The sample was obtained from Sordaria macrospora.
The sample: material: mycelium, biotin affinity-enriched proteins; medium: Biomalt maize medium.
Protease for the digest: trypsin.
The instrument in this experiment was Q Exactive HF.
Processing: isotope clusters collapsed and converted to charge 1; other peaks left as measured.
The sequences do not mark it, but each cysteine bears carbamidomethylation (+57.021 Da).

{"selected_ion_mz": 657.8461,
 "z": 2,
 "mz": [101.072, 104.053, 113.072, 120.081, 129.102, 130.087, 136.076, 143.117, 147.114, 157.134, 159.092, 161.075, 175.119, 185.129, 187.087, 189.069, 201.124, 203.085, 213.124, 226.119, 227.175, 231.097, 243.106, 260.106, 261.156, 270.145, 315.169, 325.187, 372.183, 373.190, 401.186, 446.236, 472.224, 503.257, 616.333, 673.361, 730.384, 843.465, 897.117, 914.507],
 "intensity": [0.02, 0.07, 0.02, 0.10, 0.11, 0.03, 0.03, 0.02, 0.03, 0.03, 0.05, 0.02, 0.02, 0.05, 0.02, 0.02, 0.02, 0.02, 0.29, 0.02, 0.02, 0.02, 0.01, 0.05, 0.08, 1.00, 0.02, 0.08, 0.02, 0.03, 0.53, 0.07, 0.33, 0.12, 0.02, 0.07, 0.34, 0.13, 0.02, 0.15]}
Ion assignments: [(147.114, "y1 +K"), (261.156, "y2 +N"), (446.236, "y4 +GQ"), (503.257, "y5 +G"), (673.361, "y7 +GL"), (730.384, "y8 +G"), (843.465, "y9 +L"), (914.507, "y10 +A"), (213.124, "b2 +[Formyl]-LA"), (270.145, "b3 +G"), (401.186, "b4 +M"), (472.224, "b5 +A"), (129.102, "y1-H2O"), (130.087, "y1-NH3"), (185.129, "a2"), (373.190, "a4"), (161.075, "GM-CO internal"), (189.069, "GM internal"), (203.085, "MA internal"), (260.106, "AGM internal"), (101.072, "imm(Q)"), (104.053, "imm(M)")]
Sequences that fit:
  [Formyl]-LAGMALGGLGGQNK, very likely, 90%
PTMs: formylation on the N-terminus
Molecular formula: C55H95N17O18S
Monoisotopic mass: 1313.6762 Da
Mass error: +1.1 ppm
Explained intensity: 87%
Bond coverage: 10 of 13
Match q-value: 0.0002
Organism: Sordaria macrospora
Observed mass: 1313.678 Da
Residues whose order the peaks leave open: L1-A2, G8-L9, G11-Q12